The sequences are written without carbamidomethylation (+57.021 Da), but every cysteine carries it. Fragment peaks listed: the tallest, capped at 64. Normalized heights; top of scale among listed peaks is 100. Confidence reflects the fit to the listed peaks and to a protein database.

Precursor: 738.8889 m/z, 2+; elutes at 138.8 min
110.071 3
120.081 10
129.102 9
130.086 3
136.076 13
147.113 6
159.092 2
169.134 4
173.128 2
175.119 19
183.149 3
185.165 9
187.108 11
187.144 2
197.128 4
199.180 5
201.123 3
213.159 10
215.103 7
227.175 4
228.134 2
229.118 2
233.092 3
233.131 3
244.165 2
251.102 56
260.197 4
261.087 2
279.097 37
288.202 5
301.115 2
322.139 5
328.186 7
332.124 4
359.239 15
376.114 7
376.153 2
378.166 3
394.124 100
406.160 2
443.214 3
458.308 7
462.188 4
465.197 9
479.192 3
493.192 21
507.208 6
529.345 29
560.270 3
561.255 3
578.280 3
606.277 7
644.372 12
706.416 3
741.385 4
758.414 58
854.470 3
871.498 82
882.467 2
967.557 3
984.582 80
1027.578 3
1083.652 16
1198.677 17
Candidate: DYDVLLNDAVALR (confident, 99%)
Mods: none; Chemical formula: C65H105N17O22; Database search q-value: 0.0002; Measured neutral mass: 1475.763 Da; Order not fixed by the main ion series: D1-Y2
Ions assigned: 394.124 [b3] | 871.498 [y8] | 984.582 [y9] | 758.414 [y7] | 251.102 [a2] | 279.097 [b2] | 529.345 [y5] | 493.192 [b4] | 175.119 [y1] | 1198.677 [y11] | 1083.652 [y10] | 359.239 [y3] | 136.076 [immonium Y] | 644.372 [y6] | 187.108 [DV-CO internal] | 213.159 [VL internal] | 465.197 [a4] | 185.165 [VL-CO internal] | 328.186 [DVL internal] | 458.308 [y4] | 376.114 [b3-H2O] | 215.103 [DV internal] | 606.277 [b5] | 288.202 [y2] | 199.180 [LL-CO internal] | 741.385 [y7-NH3] | 227.175 [LL internal] | 378.166 [YDV internal] | 967.557 [y9-NH3] | 854.470 [y8-NH3] | 578.280 [a5] | 261.087 [b2-H2O] | 228.134 [LN internal] | 301.115 [NDA internal]

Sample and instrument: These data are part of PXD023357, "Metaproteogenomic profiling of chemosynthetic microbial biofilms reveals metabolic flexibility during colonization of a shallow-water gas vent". Sample details: organism: microbial mat metagenome (Epsilon- and Gammaproteobacteria); material: filamentous microbial biofilm; setting: shallow-water marine gas vent, about 3 m depth; extract: total protein, Laemmli buffer and urea, in-gel trypsin digest; method: label-free nanoLC-MS/MS, C18, Q Exactive HF, data-dependent acquisition. Proteins were subjected to digestion with trypsin.